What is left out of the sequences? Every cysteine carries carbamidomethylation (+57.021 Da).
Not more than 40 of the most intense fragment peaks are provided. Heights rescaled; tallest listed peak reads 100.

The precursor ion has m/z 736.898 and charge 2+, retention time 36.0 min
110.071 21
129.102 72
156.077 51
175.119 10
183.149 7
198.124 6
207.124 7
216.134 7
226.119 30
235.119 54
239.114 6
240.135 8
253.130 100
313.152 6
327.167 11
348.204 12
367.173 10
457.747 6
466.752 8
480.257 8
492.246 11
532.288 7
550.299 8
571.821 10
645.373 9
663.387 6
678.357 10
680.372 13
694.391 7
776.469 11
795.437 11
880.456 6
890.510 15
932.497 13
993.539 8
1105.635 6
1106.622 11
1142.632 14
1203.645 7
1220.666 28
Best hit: N[+0.9840]SKPIHTTILNPH (confidence 0.99)
Elemental formula: C65H105N19O20; Monoisotopic mass: 1471.7783 Da; Explained intensity: 67%; Order taken from the database: N1-K3, P4-I5
Assignments: 110.071 Imm-H, 156.077 y1, 198.124 internal SK-H2O, 216.134 internal SK, 235.119 y2-H2O, 239.114 internal HT, 253.130 y2, 313.152 b3-H2O, 348.204 internal PIH, 367.173 y3, 457.747 y8-H2O 2+, 466.752 y8 2+, 480.257 y4, 550.299 internal PIHTT, 571.821 y10 2+, 663.387 internal PIHTTI, 678.357 b6, 694.391 y6, 795.437 y7, 880.456 b8, 932.497 y8, 993.539 b9, 1106.622 b10, 1142.632 y10, 1203.645 b11-NH3, 1220.666 b11

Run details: Taxon: Homo sapiens. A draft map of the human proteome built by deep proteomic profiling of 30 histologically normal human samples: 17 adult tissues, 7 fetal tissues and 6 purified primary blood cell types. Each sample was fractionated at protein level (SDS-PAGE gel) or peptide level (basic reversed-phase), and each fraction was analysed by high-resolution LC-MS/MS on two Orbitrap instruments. Sample details: clinical group: histologically normal; time: adult; material: frontal cortex; extract: basic reversed-phase peptide fractionation; method: basic reversed-phase fractionation, LTQ Orbitrap Elite; fraction: 09. Ion dissociation was performed by HCD.